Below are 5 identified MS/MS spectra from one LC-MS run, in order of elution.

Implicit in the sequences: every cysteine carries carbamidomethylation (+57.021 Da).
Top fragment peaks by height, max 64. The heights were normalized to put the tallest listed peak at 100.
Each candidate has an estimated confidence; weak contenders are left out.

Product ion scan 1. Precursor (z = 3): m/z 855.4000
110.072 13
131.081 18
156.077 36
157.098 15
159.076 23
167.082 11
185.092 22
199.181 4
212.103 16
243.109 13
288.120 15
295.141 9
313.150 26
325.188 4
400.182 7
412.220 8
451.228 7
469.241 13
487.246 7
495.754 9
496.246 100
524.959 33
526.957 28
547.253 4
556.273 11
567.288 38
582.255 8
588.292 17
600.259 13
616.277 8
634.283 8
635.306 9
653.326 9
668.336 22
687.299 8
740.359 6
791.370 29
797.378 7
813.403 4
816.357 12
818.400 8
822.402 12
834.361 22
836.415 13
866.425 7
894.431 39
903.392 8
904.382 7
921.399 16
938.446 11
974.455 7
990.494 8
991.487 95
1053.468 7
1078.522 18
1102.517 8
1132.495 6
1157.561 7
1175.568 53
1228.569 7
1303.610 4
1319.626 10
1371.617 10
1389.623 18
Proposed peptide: SAEPSQSFSPNLGSPSPPETPNLSH (secure)
Mods: none
Theoretical neutral mass: 2563.1827 Da
Organism: Homo sapiens
Labelled peaks: 156.077 -> y1 +H | 243.109 -> y2 +S | 567.288 -> y5 +PNL | 668.336 -> y6 +T | 797.378 -> y7 +E | 894.431 -> y8 +P | 991.487 -> y9 +P | 496.246 -> y9(2+) | 1078.522 -> y10 +S | 1175.568 -> y11 +P | 588.292 -> y11(2+) | 1319.626 -> y13 +GS | 822.402 -> y16(2+) +PNL | 159.076 -> b2 +SA | 288.120 -> b3 +E | 600.259 -> b6 +PSQ | 687.299 -> b7 +S | 834.361 -> b8 +F | 921.399 -> b9 +S | 1132.495 -> b11 +PN | 1389.623 -> b14 +LGS | 974.455 -> y9-NH3 | 487.246 -> y9-H2O(2+) | 1157.561 -> y11-H2O | 813.403 -> y16-H2O(2+) | 582.255 -> b6-H2O | 816.357 -> b8-H2O | 903.392 -> b9-H2O | 904.382 -> b9-NH3 | 1371.617 -> b14-H2O | 131.081 -> a2 | 157.098 -> PS-CO internal | 167.082 -> PS-H2O internal | 185.092 -> PS internal | 212.103 -> PN internal | 295.141 -> PSQ-H2O internal | 313.150 -> PSQ internal | 325.188 -> PNL internal | 400.182 -> PSQS internal | 412.220 -> SPNL internal | 469.241 -> PNLGS internal | 547.253 -> PSQSF internal | 634.283 -> PSQSFS internal | 110.072 -> imm. H

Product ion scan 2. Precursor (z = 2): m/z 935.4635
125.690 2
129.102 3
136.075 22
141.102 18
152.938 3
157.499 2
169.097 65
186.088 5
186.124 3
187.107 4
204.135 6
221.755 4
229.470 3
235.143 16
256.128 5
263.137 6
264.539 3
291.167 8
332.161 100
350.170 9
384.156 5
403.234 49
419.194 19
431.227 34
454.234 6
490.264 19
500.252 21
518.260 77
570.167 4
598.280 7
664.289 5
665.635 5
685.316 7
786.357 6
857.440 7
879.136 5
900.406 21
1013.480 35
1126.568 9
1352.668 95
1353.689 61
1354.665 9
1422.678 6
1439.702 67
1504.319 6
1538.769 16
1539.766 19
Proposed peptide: PAYVSPEILNTSGSYSGK (secure)
Mods: none
Theoretical neutral mass: 1868.9156 Da
Organism: Homo sapiens
Labelled peaks: 204.135 -> y2 +GK | 291.167 -> y3 +S | 454.234 -> y4 +Y | 598.280 -> y6 +GS | 685.316 -> y7 +S | 786.357 -> y8 +T | 900.406 -> y9 +N | 1013.480 -> y10 +L | 1126.568 -> y11 +I | 1352.668 -> y13 +PE | 1439.702 -> y14 +S | 1538.769 -> y15 +V | 169.097 -> b2 +PA | 332.161 -> b3 +Y | 431.227 -> b4 +V | 518.260 -> b5 +S | 857.440 -> b8 +PEI | 129.102 -> y1-H2O | 186.124 -> y2-H2O | 187.107 -> y2-NH3 | 1422.678 -> y14-NH3 | 500.252 -> b5-H2O | 141.102 -> a2 | 403.234 -> a4 | 490.264 -> a5 | 235.143 -> YV-CO internal | 263.137 -> YV internal | 350.170 -> YVS internal | 136.075 -> imm. Y | 1539.766 -> y15+i

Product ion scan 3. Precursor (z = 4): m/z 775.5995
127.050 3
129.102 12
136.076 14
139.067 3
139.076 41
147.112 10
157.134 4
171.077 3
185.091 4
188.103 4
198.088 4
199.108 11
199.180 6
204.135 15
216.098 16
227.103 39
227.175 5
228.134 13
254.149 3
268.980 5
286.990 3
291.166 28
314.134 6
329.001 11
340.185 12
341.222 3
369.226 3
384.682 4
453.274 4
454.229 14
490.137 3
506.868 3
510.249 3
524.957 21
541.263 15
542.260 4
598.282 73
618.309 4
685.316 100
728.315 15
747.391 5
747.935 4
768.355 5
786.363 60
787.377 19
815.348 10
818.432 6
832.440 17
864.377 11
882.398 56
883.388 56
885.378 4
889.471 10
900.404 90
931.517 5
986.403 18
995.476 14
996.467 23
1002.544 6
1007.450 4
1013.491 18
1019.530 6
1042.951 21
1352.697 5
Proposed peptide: DDDSLSDKHGCPAYVSPEILNTSGSYSGK (probable)
Mods: only the fixed ones
Theoretical neutral mass: 3098.3775 Da
Organism: Homo sapiens
Labelled peaks: 147.112 -> y1 +K | 204.135 -> y2 +G | 291.166 -> y3 +S | 454.229 -> y4 +Y | 541.263 -> y5 +S | 598.282 -> y6 +G | 685.316 -> y7 +S | 786.363 -> y8 +T | 900.404 -> y9 +N | 1013.491 -> y10 +L | 129.102 -> y1-H2O | 768.355 -> y8-H2O | 384.682 -> y8-H2O(2+) | 882.398 -> y9-H2O | 883.388 -> y9-NH3 | 996.467 -> y10-NH3 | 185.091 -> SP internal | 188.103 -> NT-CO internal | 198.088 -> NT-H2O internal | 199.108 -> PE-CO internal | 199.180 -> IL-CO internal | 216.098 -> NT internal | 227.103 -> PE internal | 227.175 -> IL internal | 228.134 -> LN internal | 314.134 -> SPE internal | 340.185 -> PEI internal | 453.274 -> PEIL internal | 136.076 -> imm. Y

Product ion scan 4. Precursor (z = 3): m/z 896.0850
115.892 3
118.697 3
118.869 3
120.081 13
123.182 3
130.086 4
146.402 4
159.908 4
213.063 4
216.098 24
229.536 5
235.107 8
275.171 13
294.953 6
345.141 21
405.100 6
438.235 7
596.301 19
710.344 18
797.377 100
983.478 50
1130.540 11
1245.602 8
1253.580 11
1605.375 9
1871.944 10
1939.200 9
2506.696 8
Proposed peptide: SQEILDHPWFSTDFSVSNSAYGAK (probable)
Mods: none
Theoretical neutral mass: 2685.2347 Da
Organism: Homo sapiens
Labelled peaks: 275.171 -> y3 +GAK | 438.235 -> y4 +Y | 596.301 -> y6 +SA | 710.344 -> y7 +N | 797.377 -> y8 +S | 983.478 -> y10 +SV | 1130.540 -> y11 +F | 216.098 -> b2 +SQ | 345.141 -> b3 +E | 1253.580 -> b10 | 130.086 -> y1-NH3 | 235.107 -> FS internal | 120.081 -> imm. F

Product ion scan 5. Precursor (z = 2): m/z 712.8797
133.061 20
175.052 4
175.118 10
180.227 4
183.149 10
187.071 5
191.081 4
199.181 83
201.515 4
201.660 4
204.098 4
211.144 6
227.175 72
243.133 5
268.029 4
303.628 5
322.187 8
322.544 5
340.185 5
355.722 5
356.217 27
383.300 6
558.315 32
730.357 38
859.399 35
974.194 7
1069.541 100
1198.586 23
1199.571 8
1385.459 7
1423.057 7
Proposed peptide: LLEPLEGDHVFR (secure)
Mods: none
Theoretical neutral mass: 1423.7460 Da
Organism: Homo sapiens
Labelled peaks: 175.118 -> y1 +R | 322.187 -> y2 +F | 558.315 -> y4 +HV | 730.357 -> y6 +GD | 859.399 -> y7 +E | 1069.541 -> y9 +PL | 1198.586 -> y10 +E | 227.175 -> b2 +LL | 356.217 -> b3 +E | 199.181 -> a2 | 183.149 -> PL-CO internal | 187.071 -> EG internal | 211.144 -> PL internal | 243.133 -> LE internal | 340.185 -> LEP internal

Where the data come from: Sample from Homo sapiens. Fragmentation | HCD.